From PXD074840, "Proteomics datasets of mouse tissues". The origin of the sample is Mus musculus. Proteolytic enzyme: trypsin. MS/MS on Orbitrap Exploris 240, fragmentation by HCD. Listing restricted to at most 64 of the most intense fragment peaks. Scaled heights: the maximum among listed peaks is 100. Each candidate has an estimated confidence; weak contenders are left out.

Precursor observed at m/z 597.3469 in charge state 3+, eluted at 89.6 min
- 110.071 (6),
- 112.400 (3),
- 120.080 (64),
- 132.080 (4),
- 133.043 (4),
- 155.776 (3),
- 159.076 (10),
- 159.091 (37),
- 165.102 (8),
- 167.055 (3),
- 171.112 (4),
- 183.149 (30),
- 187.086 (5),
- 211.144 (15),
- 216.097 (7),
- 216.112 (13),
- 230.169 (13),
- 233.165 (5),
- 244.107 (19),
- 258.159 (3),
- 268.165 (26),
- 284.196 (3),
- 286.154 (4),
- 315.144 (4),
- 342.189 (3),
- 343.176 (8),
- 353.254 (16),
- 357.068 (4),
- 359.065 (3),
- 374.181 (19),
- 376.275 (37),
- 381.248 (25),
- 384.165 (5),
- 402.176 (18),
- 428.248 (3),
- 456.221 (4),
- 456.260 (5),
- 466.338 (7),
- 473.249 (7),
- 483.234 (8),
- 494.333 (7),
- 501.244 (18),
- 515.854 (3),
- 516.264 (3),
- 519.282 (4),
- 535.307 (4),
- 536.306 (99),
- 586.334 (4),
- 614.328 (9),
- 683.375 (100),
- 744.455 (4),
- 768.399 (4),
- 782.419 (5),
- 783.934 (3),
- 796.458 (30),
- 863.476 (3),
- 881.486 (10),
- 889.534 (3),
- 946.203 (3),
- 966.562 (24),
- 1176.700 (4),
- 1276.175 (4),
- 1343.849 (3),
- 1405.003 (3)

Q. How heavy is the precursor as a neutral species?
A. It comes to 1789.019 Da, via (m/z − 1.00728) × 3.

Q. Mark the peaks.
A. 376.28 is y1 +K[TMT6plex], 536.31 is y2 +C[Carbamidomethyl], 683.38 is y3 +F, 342.19 is y3(2+), 796.46 is y4 +L, 966.56 is y6 +GL, 1176.70 is y8 +PI, 159.08 is b2 +SA, 216.10 is b3 +G, 402.18 is b4 +W, 501.24 is b5 +V, 614.33 is b6 +I, 881.49 is b9 +PIG, 519.28 is y2-NH3, 384.17 is b4-H2O, 483.23 is b5-H2O, 863.48 is b9-H2O, 374.18 is a4, 473.25 is a5, 586.33 is a6, 171.11 is IG internal, 183.15 is IP-CO internal, 211.14 is IP internal, 216.11 is GW-CO internal, 244.11 is GW internal, 258.16 is WV-CO internal, 268.17 is PIG internal, 284.20 is IGL internal, 286.15 is WV internal, 315.14 is AGW internal, 343.18 is GWV internal, 381.25 is IPIG internal, 456.26 is GWVI internal, 494.33 is PIGLL internal, 120.08 is imm(F), 133.04 is imm(C(cam)), 159.09 is imm(W), 230.17 is intact tag

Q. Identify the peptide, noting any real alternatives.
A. SAGWVIPIGLLFC[Carbamidomethyl]K[TMT6plex]
Confidence: 99%

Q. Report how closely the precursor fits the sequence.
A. The m/z should be 597.3461 in theory, so the error is +1.4 ppm.

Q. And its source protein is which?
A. Serotransferrin (Tf, Q921I1), residues 144 to 157; it is shared, with other genes numbering 1.

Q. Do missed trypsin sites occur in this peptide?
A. Count: 0.